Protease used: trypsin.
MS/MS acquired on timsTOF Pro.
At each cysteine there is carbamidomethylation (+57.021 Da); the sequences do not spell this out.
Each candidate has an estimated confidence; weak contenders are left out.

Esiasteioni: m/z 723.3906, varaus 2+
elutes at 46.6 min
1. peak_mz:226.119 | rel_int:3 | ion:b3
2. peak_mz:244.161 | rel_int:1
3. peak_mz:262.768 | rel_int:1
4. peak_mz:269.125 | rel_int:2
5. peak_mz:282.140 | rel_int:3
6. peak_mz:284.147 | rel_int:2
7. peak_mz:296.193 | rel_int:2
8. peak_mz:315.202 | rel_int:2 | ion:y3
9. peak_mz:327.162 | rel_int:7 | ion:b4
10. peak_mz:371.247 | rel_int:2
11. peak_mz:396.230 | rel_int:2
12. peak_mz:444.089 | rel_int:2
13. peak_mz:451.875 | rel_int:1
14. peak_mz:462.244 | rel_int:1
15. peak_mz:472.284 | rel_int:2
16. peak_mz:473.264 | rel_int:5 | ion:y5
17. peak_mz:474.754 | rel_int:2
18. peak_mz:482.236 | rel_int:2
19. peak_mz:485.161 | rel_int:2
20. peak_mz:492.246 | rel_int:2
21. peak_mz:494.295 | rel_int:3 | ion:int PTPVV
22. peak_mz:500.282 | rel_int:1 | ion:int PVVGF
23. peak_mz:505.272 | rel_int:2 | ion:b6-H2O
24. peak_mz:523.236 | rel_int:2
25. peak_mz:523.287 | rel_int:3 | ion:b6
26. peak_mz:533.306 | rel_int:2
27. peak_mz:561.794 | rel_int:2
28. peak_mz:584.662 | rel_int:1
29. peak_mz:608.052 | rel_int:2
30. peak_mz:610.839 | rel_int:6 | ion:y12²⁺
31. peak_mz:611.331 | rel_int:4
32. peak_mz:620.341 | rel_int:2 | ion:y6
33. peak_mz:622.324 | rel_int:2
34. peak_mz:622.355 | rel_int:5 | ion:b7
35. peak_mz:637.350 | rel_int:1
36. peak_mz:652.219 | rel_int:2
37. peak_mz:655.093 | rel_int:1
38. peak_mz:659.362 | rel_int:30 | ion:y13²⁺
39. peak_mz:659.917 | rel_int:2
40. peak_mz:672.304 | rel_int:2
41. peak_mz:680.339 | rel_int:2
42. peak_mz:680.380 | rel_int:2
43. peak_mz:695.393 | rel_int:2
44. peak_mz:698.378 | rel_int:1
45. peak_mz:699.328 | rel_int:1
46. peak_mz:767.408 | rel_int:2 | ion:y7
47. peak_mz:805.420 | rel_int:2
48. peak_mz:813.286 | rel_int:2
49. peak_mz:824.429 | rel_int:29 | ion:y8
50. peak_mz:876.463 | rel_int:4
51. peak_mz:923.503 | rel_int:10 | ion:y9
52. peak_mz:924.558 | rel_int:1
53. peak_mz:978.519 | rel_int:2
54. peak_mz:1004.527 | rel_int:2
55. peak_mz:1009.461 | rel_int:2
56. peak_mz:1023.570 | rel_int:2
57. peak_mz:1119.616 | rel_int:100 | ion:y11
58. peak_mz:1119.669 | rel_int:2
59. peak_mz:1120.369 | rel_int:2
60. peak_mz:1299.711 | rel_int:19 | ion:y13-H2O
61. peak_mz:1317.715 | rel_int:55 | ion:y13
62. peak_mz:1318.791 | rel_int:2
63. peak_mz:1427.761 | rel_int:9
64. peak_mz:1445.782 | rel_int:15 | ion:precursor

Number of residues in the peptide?
15 amino acid residues.

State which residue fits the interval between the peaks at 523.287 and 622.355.
Subtraction gives 99.068, which matches the residue mass of valine (V) (99.068).

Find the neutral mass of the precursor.
Result 1444.767 Da; calc: (m/z − 1.00728) × 2.

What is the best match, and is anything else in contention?
GAPTPVVGFFSAAPK [very high]

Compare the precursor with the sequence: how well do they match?
The theoretical value, m/z 723.3930, yields a relative error of -3.3 ppm.